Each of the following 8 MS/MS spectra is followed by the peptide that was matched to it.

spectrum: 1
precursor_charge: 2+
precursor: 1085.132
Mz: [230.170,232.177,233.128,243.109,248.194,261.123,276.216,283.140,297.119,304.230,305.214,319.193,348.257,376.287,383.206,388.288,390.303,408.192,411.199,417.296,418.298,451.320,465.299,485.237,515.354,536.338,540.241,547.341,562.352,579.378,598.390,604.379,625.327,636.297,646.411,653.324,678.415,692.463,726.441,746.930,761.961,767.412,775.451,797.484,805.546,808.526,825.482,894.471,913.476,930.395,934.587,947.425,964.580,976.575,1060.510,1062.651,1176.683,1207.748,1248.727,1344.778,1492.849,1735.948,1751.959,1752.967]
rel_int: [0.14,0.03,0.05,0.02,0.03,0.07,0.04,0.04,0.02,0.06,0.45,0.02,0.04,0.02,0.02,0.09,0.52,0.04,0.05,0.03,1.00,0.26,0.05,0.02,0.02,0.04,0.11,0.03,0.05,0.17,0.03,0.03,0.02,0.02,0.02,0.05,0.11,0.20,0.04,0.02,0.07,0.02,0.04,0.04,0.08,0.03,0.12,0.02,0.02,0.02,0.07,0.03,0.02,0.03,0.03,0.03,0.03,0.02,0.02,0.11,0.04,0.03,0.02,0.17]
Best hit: (tmtpro)-IPYFPANQEILQK(tmtpro)
How sure: 99%
Next best: none in contention
Marked peaks: 451.320 y1, 579.378 y2, 692.463 y3, 805.546 y4, 934.587 y5, 1062.651 y6, 1176.683 y7, 1344.778 y9, 1751.959 y12, 418.298 b1, 515.354 b2, 678.415 b3, 825.482 b4, 562.352 y2-NH3, 390.303 a1, 797.484 a4, 233.128 int(PY-CO), 243.109 int(NQ), 261.123 int(PY), 283.140 int(PAN), 408.192 int(PYF), 411.199 int(PANQ), 485.237 int(NQEI), 540.241 int(PANQE), 653.324 int(PANQEI), 305.214 intact tag

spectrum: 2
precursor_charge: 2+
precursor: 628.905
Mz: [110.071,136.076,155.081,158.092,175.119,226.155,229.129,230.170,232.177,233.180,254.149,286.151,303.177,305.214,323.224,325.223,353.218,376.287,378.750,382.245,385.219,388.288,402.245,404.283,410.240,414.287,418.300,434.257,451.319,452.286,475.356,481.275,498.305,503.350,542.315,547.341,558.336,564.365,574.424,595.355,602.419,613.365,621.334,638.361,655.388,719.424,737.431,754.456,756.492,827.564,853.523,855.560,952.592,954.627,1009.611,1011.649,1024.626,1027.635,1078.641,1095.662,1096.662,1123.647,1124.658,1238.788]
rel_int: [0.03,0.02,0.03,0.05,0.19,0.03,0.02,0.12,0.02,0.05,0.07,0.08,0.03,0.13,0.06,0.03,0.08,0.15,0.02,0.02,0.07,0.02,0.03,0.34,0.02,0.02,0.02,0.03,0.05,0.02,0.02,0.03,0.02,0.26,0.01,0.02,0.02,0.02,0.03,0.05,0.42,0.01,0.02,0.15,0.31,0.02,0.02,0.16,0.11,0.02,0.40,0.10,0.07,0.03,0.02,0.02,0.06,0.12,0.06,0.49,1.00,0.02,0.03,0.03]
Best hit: (tmtpro)-VVVPGVVGAR
How sure: 99%
Next best: none in contention
Marked peaks: 175.119 y1, 303.177 y3, 402.245 y4, 558.336 y6, 655.388 y7, 754.456 y8, 853.523 y9, 404.283 b1, 503.350 b2, 602.419 b3, 756.492 b5, 855.560 b6, 954.627 b7, 1011.649 b8, 158.092 y1-NH3, 229.129 y2-NH3, 286.151 y3-NH3, 385.219 y4-NH3, 638.361 y7-NH3, 737.431 y8-NH3, 376.287 a1, 475.356 a2, 574.424 a3, 827.564 a6, 155.081 int(PG), 254.149 int(VPG), 353.218 int(VVPG), 410.240 int(PGVVG), 481.275 int(PGVVGA), 305.214 intact tag

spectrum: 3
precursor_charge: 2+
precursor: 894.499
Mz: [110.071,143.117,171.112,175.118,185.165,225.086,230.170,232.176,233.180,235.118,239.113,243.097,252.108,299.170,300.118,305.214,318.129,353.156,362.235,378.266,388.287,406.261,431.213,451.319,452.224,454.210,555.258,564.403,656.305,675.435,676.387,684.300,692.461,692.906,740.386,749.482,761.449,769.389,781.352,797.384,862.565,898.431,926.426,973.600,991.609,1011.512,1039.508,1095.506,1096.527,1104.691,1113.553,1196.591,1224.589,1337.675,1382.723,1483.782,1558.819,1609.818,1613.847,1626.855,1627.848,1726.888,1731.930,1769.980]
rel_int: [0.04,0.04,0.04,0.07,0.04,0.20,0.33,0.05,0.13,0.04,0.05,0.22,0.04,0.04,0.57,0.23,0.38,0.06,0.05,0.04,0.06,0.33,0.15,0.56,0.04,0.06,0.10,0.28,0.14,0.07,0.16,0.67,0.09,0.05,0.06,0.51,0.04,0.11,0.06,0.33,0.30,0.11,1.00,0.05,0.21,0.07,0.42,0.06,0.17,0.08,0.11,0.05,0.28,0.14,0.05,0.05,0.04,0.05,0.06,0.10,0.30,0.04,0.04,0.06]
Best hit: [+304.2071]-TC[+45.9877]EIEIGQLK[+304.2071]
How sure: 90%
Next best: none in contention
Marked peaks: 451.319 y1, 564.403 y2, 692.461 y3, 749.482 y4, 862.565 y5, 991.609 y6, 1104.691 y7, 1382.723 y9, 406.261 b1, 555.258 b2, 684.300 b3, 797.384 b4, 926.426 b5, 1039.508 b6, 1096.527 b7, 1224.589 b8, 1337.675 b9, 675.435 y3-NH3, 973.600 y6-H2O, 378.266 a1, 656.305 a3, 769.389 a4, 898.431 a5, 1011.512 a6, 1196.591 a8, 143.117 int(IG-CO), 171.112 int(IG), 299.170 int(IGQ), 305.214 intact tag

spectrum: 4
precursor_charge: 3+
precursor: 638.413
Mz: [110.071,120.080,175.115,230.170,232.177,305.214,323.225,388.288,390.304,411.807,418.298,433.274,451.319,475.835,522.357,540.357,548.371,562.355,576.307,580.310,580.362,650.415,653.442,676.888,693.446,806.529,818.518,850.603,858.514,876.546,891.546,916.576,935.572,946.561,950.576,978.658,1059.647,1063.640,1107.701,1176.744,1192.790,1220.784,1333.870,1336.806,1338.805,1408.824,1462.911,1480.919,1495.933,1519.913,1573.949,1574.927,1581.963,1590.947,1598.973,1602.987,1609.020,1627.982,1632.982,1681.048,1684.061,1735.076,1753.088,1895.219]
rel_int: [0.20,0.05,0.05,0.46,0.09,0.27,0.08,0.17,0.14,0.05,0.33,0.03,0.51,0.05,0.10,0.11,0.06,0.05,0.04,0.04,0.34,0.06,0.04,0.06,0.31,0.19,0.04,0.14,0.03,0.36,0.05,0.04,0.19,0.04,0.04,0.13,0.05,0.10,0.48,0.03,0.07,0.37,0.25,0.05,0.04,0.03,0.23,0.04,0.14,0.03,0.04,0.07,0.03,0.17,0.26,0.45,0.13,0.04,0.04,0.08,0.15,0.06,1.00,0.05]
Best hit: (tmtpro)-LK(tmtpro)QELLEK(tmtpro)
How sure: 99%
Next best: none in contention
Marked peaks: 451.319 y1, 580.362 y2, 693.446 y3, 806.529 y4, 935.572 y5, 1063.640 y6, 1495.933 y7, 418.298 b1, 850.603 b2, 978.658 b3, 1107.701 b4, 1220.784 b5, 1333.870 b6, 1462.911 b7, 562.355 y2-H2O, 390.304 a1, 1192.790 a5, 305.214 intact tag

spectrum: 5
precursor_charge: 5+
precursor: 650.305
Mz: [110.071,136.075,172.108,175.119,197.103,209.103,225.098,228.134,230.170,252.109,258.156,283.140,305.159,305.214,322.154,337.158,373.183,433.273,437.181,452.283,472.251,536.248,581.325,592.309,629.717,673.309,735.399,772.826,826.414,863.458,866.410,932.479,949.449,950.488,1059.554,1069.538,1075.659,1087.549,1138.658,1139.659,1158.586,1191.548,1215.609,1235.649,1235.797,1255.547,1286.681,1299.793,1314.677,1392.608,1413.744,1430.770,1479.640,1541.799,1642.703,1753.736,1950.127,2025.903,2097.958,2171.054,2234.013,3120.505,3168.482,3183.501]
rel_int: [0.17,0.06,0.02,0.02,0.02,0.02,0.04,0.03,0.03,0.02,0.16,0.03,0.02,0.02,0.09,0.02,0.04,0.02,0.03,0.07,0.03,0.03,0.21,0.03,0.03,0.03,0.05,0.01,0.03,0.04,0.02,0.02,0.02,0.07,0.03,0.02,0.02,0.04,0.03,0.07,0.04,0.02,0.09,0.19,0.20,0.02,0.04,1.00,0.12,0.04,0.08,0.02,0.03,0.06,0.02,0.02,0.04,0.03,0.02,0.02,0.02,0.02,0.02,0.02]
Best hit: (tmtpro)-FEPGQSHAGVVQYSHNQM(ox)QEHVDM(ox)R
How sure: 99%
Next best: none in contention
Marked peaks: 175.119 y1, 322.154 y2, 437.181 y3, 536.248 y4, 673.309 y5, 337.158 y5^2+, 452.283 b1, 581.325 b2, 735.399 b4, 863.458 b5, 950.488 b6, 1087.549 b7, 1158.586 b8, 1215.609 b9, 1314.677 b10, 1413.744 b11, 1541.799 b12, 2171.054 b17, 258.156 y2-CH4SO, 373.183 y3-CH4SO, 472.251 y4-CH4SO, 305.159 y5-CH4SO^2+, 866.410 y7-CH4SO, 1255.547 y10-CH4SO, 1392.608 y11-CH4SO, 1479.640 y12-CH4SO, 1642.703 y13-CH4SO, 2234.013 y19-CH4SO, 932.479 b6-H2O, 1069.538 b7-H2O, 1059.554 a7, 1286.681 a10, 228.134 int(AGV), 283.140 int(PGQ), 110.071 immonium H, 136.075 immonium Y, 305.214 intact tag

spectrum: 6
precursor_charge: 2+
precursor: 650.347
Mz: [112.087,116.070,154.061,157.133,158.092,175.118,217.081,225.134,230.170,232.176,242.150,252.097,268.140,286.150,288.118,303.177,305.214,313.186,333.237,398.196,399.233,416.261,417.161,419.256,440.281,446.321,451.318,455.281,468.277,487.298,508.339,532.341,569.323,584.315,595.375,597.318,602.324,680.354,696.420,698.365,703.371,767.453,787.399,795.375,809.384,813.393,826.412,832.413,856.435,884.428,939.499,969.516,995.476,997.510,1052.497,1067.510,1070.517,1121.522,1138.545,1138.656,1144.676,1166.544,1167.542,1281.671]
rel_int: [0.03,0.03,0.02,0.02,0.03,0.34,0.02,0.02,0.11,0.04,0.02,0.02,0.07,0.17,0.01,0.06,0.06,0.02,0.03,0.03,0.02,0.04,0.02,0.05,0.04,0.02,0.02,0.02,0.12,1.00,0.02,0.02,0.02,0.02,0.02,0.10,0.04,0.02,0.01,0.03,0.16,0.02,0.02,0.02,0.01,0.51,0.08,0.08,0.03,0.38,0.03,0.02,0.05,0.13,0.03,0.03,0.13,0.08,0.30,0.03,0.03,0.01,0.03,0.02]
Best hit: (tmtpro)-YETDAIQR
How sure: 99%
Next best: none in contention
Marked peaks: 175.118 y1, 303.177 y2, 416.261 y3, 487.298 y4, 602.324 y5, 703.371 y6, 832.413 y7, 468.277 b1, 597.318 b2, 698.365 b3, 813.393 b4, 884.428 b5, 997.510 b6, 158.092 y1-NH3, 286.150 y2-NH3, 399.233 y3-NH3, 584.315 y5-H2O, 680.354 b3-H2O, 795.375 b4-H2O, 440.281 a1, 569.323 a2, 856.435 a5, 969.516 a6, 217.081 int(TD), 242.150 int(IQ), 288.118 int(TDA), 313.186 int(AIQ), 417.161 int(ETDA), 112.087 immonium R-NH3, 305.214 intact tag

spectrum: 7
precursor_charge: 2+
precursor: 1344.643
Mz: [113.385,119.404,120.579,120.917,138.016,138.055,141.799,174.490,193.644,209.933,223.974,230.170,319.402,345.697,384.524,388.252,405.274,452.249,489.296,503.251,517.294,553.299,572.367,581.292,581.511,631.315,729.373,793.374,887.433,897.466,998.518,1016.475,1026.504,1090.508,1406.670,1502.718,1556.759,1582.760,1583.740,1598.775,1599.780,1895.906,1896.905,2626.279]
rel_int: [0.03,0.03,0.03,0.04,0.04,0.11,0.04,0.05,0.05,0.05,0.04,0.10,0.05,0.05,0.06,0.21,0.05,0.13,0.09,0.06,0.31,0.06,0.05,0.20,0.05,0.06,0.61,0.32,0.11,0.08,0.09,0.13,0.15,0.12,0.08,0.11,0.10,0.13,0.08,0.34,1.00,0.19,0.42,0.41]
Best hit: (tmtpro)-M(ox)EPDPAEPPSTTVEAANGAEQAR
How sure: 90%
Next best: none in contention
Marked peaks: 503.251 y4, 631.315 y6, 887.433 y9, 1016.475 y10, 1598.775 y16, 1895.906 y19, 452.249 b1, 581.292 b2, 793.374 b4, 1090.508 b7, 517.294 b2-CH4SO, 729.373 b4-CH4SO, 897.466 b6-CH4SO, 1026.504 b7-CH4SO, 553.299 a2, 1896.905 y19 isotope

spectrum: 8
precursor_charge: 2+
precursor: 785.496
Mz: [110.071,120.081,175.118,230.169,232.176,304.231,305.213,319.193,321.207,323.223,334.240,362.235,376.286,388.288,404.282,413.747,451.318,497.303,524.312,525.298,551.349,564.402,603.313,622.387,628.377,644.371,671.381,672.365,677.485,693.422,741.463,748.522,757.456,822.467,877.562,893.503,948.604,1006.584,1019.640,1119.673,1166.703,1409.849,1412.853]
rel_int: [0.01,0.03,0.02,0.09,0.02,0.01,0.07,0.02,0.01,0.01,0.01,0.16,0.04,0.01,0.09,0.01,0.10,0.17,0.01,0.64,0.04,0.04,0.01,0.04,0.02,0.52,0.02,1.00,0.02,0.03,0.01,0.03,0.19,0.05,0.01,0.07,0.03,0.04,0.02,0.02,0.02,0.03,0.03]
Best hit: (tmtpro)-VFAAEALLK(tmtpro)
How sure: 99%
Next best: none in contention
Marked peaks: 451.318 y1, 564.402 y2, 677.485 y3, 748.522 y4, 877.562 y5, 948.604 y6, 1019.640 y7, 1166.703 y8, 404.282 b1, 551.349 b2, 622.387 b3, 693.422 b4, 822.467 b5, 893.503 b6, 1006.584 b7, 1119.673 b8, 376.286 a1, 120.081 immonium F, 305.213 intact tag

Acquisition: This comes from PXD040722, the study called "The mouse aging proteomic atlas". Taxonomy: Mus musculus. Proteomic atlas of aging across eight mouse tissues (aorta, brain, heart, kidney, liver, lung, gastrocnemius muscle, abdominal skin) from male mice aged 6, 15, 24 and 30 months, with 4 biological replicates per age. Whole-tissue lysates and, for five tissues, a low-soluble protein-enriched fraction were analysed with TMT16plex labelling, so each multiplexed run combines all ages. Protease: trypsin. Source instrument: Orbitrap Fusion Lumos.